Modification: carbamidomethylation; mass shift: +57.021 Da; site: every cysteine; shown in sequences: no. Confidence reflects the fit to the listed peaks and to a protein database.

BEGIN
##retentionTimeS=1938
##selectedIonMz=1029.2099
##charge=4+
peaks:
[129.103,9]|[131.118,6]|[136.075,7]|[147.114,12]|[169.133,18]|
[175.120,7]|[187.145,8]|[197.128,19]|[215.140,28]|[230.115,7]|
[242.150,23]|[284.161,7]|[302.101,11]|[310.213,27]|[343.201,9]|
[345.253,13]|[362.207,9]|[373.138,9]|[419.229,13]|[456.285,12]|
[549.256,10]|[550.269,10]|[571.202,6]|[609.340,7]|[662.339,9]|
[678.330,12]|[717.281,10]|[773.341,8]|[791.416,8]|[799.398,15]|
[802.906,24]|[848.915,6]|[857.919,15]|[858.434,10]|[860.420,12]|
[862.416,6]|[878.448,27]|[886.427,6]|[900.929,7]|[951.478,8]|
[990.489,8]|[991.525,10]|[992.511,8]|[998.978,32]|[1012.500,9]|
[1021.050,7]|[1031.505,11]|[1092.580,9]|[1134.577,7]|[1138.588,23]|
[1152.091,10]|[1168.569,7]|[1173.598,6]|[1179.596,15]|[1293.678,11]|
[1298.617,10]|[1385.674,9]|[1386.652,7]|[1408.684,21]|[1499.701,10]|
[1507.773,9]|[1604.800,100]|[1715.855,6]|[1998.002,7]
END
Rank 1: DGEASEGAEAEEGPGTETETGLPVSTLNSCPEIHIDTADK
Confidence: 90%
Elemental formula: C168H265N45O73S; Monoisotopic mass: 4112.8128 Da; Precursor mass error: -0.6 ppm; Explained intensity: 29%; Source protein: Sorting nexin-19 (SNX19, Q92543); Species: Homo sapiens; Measured neutral mass: 4112.810 Da; Stretches of unproven order: D1-E3, S5-A8, E9-E19, T20-L22, P23-V24, S25-L27, P31-I33, D36-D39
Fragment assignments:
y1-H2O: 129.103
y1: 147.114
int PVS: 284.161
b3: 302.101
int LPV: 310.213
b4: 373.138
y5: 549.256
b6-H2O: 571.202
y6: 662.339
b8: 717.281
y7: 799.398
y15-NH3(2+): 848.915
y16(2+): 900.929
y18-NH3(2+): 990.489
y18(2+): 998.978
y21(2+): 1134.577
y10: 1138.588
y11: 1298.617
y12: 1385.674
y13: 1499.701

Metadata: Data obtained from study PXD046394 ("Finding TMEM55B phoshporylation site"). Sample source (organism): Homo sapiens. Experimental condition: strain: U2OS; material: cells; genotype: TMEM55B wild type-GFP expression (adenovirus); extract: GFP pull-down, gel band, chymotrypsin digest. Precursors were fragmented using HCD; instrument: Orbitrap Fusion Lumos.